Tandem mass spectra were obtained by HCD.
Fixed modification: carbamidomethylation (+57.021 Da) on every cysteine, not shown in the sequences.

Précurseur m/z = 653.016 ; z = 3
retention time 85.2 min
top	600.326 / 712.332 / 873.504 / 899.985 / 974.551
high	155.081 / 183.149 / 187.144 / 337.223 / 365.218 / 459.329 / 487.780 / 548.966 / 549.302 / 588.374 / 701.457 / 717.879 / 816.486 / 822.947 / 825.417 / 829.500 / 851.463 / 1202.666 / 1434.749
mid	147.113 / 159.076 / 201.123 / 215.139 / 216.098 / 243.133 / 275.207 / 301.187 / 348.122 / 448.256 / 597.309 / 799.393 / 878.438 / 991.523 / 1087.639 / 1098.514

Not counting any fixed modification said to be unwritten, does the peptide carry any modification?
Negative.

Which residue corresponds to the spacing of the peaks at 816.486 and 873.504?
The distance between the peaks is 57.018, which fits the residue mass of glycine (G), 57.021.

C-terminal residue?
K (lysine).

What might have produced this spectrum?
SAPGPITMDLTGDLEALKK (99%)

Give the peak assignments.
- 147.113: y1
- 155.081: PG internal
- 159.076: b2
- 187.144: IT-CO internal
- 215.139: IT internal
- 243.133: LE internal
- 275.207: y2
- 348.122: TMD internal
- 365.218: PGPI internal
- 459.329: y4
- 487.780: y9²⁺
- 588.374: y5
- 597.309: PGPITM internal
- 600.326: y17³⁺
- 701.457: y6
- 717.879: y13²⁺
- 816.486: y7
- 822.947: y15²⁺
- 851.463: y16²⁺
- 873.504: y8
- 899.985: y17²⁺
- 974.551: y9
- 1087.639: y10
- 1202.666: y11
- 1434.749: y13